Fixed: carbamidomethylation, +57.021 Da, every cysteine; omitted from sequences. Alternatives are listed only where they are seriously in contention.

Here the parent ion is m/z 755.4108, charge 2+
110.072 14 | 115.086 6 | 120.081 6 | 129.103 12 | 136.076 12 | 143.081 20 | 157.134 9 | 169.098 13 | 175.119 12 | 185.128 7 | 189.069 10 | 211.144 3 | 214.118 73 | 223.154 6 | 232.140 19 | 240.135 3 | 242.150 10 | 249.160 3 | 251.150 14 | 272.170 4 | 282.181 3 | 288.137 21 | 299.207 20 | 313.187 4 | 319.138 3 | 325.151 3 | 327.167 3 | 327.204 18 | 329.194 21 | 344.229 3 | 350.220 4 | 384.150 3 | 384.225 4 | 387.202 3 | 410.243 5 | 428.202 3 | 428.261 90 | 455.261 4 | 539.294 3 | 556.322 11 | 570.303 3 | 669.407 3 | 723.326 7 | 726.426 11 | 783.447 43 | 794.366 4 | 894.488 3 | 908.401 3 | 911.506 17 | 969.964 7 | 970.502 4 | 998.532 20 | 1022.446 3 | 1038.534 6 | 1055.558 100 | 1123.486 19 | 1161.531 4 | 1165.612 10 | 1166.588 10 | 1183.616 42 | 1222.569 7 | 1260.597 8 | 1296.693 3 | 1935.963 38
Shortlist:
1) AAALQGSQGGLQPVGR (confidence 0.99)
PTMs: none
Chemical formula: C63H108N22O21
Mass error: +0.7 ppm
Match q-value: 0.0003
Observed mass: 1508.807 Da
Peak labels: 1055.558 = y11 | 428.261 = y4 | 214.118 = b3 | 783.447 = y8 | 1183.616 = y12 | 998.532 = y10 | 143.081 = b2 | 299.207 = a4 | 232.140 = y2 | 327.204 = b4 | 911.506 = y9 | 175.119 = y1 | 726.426 = y7 | 556.322 = y5 | 1166.588 = y12-NH3 | 242.150 = int. LQ | 1165.612 = y12-H2O | 157.134 = int. AL-CO | 185.128 = int. AL | 1038.534 = y11-NH3 | 115.086 = a2 | 384.225 = int. AALQ | 455.261 = b5 | 313.187 = int. ALQ | 539.294 = y5-NH3 | 1296.693 = y13 | 669.407 = y6

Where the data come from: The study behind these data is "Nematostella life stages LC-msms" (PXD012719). The sample was taken from Nematostella vectensis. The enzyme used for digestion was trypsin. Recorded on Q Exactive. Peaks come from MaxQuant's processed lists, in which most multiply charged fragments are given as 1+.